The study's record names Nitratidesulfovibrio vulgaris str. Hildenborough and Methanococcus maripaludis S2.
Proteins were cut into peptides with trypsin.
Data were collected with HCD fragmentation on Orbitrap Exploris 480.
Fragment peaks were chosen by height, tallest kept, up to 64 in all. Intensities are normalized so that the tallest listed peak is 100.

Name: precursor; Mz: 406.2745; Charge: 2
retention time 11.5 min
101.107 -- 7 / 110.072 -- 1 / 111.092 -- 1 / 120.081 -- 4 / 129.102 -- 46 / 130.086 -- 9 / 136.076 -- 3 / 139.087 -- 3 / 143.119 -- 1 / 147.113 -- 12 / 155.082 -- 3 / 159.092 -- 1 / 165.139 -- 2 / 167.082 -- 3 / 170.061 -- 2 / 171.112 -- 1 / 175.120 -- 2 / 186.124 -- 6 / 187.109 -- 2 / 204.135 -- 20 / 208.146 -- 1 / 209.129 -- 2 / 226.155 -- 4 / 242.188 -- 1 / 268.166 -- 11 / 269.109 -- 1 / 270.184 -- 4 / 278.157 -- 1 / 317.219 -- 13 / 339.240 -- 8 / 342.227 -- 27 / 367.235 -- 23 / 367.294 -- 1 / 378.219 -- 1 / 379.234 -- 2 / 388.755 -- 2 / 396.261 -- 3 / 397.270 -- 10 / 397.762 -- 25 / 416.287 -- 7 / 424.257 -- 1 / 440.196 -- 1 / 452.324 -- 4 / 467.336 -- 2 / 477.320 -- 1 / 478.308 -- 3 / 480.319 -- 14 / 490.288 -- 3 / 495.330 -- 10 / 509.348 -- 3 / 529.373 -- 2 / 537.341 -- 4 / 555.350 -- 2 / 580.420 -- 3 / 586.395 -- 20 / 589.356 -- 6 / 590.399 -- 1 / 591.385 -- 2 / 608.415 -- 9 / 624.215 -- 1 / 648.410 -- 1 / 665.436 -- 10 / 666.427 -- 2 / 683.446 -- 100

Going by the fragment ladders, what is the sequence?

Neutral precursor mass: 810.534 Da, from m/z 406.2745 at charge 2+.

y ions: C-terminus first, starting mass water plus a proton (19.018):
y1 147.113: +128.095 = K
y2 204.135: +57.022 = G
y3 317.219: +113.084 = L/I
y4 416.287: +99.068 = V
y5 529.373: +113.086 = L/I
y6 586.395: +57.022 = G
y7 683.446: +97.051 = P
Step from the last y ion to MH+: 128.10 = K

The b series goes from the N-terminus, and its starting value is a proton (1.007):
b2 226.155: +225.148 = possibly K + P (order not shown)
b4 396.261: +170.106 = possibly A + V, or G + L/I (order not shown)
b5 495.330: +99.069 = V
b6 608.415: +113.085 = L/I
b7 665.436: +57.021 = G
Spacing between the final b ion and MH+ minus water: 128.10 = K

The peptide that matches is KPGLVIGK, with a calculated mass of 810.533 Da. The ladders do not distinguish L from I.

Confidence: 99%
Peak assignments: 683.45 [y(7)]; 129.10 [y(1)-H2O]; 342.23 [y(7)^2+]; 397.76 [p-NH3^2+]; 367.24 [internal PGLV]; 586.40 [y(6)]; 204.14 [y(2)]; 480.32 [internal PGLVI]; 317.22 [y(3)]; 147.11 [y(1)]; 268.17 [internal PGL]; 397.27 [p-H2O^2+]; 665.44 [b(7)]; 495.33 [b(5)]; 130.09 [y(1)-NH3]; 608.42 [b(6)]; 416.29 [y(4)]; 101.11 [a(1)]; 186.12 [y(2)-H2O]; 226.16 [b(2)]; 270.18 [internal GLV]; 537.34 [internal PGLVIG]; 580.42 [a(6)]; 396.26 [b(4)]; 478.31 [b(5)-NH3]; 155.08 [internal PG]; 529.37 [y(5)]; 209.13 [b(2)-NH3]; 591.39 [b(6)-NH3]; 467.34 [a(5)]; 187.11 [y(2)-NH3]; 379.23 [b(4)-NH3]; 143.12 [internal GL-CO]; 648.41 [b(7)-NH3]; 590.40 [b(6)-H2O]; 171.11 [internal GL]; 477.32 [b(5)-H2O]; 208.15 [b(2)-H2O]